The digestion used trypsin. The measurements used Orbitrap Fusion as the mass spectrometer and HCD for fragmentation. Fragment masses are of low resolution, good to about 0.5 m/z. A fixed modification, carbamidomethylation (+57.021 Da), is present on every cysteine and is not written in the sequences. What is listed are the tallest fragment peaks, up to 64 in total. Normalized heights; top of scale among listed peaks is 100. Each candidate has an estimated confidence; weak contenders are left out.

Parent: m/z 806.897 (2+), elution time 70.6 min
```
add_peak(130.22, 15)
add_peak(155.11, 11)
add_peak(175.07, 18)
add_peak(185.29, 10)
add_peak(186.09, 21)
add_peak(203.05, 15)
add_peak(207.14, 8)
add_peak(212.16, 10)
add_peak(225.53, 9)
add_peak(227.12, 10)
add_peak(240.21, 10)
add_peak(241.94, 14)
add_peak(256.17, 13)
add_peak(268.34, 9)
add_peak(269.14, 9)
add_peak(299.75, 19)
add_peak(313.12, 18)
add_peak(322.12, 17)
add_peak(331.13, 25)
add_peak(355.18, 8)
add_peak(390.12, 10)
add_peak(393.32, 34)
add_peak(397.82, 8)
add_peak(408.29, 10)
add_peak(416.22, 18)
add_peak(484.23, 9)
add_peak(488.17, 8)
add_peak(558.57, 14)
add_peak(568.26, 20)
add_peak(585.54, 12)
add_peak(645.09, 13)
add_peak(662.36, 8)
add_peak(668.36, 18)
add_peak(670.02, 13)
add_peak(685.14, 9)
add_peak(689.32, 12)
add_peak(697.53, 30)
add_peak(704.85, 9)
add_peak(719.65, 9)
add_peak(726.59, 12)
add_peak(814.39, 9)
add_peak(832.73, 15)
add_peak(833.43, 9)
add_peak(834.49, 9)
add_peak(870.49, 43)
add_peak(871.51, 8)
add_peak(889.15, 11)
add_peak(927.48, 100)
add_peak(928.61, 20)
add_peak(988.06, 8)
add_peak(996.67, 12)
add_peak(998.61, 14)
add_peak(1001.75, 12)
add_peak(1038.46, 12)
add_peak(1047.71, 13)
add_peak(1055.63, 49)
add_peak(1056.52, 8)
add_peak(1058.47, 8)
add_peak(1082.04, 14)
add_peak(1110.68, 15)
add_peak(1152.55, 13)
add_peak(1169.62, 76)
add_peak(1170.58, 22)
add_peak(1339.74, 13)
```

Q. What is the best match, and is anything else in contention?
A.
* TTAGINQGGSFWAFR [very high, 99%]

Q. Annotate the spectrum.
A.
175.07,y1 or a2
203.05,b2
256.17,b3-H2O
313.12,b4-H2O
322.12,y2
331.13,b4
393.32,y3
416.22,a5
558.57,b6
585.54,y10^2
668.36,b7-H2O
726.59,y5
870.49,y7
871.51,y7 isotope
927.48,y8
928.61,y8 isotope
1038.46,y9-NH3
1055.63,y9
1056.52,y9 isotope
1152.55,y10-NH3
1169.62,y10
1170.58,y10 isotope
1339.74,y12

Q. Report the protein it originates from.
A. Dehydrogenase (BK022_18175, A0A1S1P2Q2), residues 565 to 579 (shared; other genes: 1).

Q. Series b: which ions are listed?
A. b2, b4 and b6.

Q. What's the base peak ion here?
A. What appears at m/z 927.48 is y8, namely the last 8 residues (GGSFWAFR), charge 1+.

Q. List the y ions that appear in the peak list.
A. y2, y3, y5, y7, y8, y9, y10 and y12.